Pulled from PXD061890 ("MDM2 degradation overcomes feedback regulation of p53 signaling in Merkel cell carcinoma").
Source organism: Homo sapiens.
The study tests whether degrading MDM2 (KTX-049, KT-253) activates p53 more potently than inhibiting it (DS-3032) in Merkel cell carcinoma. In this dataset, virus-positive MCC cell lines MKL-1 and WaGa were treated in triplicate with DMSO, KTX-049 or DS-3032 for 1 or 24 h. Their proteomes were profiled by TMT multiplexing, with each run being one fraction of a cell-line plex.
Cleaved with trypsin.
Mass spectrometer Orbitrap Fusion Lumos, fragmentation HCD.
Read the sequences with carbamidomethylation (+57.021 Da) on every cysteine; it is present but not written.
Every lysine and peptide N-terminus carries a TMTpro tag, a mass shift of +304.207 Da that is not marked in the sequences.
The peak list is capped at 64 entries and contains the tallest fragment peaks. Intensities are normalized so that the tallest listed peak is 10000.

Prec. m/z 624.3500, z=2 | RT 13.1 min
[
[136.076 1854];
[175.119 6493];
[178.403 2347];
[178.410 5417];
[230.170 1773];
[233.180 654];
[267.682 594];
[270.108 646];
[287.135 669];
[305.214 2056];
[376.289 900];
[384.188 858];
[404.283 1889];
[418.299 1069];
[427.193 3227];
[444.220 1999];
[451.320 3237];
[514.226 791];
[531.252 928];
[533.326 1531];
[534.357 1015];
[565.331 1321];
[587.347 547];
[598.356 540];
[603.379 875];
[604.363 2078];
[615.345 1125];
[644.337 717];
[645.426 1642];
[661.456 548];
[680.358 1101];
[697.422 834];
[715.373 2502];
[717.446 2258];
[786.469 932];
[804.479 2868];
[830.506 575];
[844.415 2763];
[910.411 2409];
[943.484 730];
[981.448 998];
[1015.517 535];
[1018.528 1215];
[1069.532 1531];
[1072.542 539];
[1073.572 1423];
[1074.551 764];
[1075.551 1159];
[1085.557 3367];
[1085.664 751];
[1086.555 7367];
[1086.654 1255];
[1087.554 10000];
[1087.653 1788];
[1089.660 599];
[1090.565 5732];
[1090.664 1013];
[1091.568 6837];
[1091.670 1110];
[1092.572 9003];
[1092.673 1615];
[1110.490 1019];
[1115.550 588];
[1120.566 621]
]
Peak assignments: 175.119 (y1 +R), 444.220 (y4 +PGD), 531.252 (y5 +S), 644.337 (y6 +L), 715.373 (y7 +A), 844.415 (y8 +E), 404.283 (b1 +V), 533.326 (b2 +E), 604.363 (b3 +A), 717.446 (b4 +L), 804.479 (b5 +S), 1073.572 (b8 +PGD), 427.193 (y4-17), 514.226 (y5-17), 786.469 (b5-18), 376.289 (a1), 615.345 (parent-18^2+), 270.108 (int PGD), 305.214 (cleaved tag)
Sequence: VEALSPGDR (high, 99%)
Molecular formula: C47[13C]7H91N13[15N]2O18
Calculated mass: 1246.6842 Da
Precursor error: +1.0 ppm
Backbone bonds with an ion: 6 of 8
From protein: Presequence protease, mitochondrial (PITRM1, Q5JRX3)
Position in protein: 526-534
Organism: Homo sapiens
Stretches of unproven order: P6-D8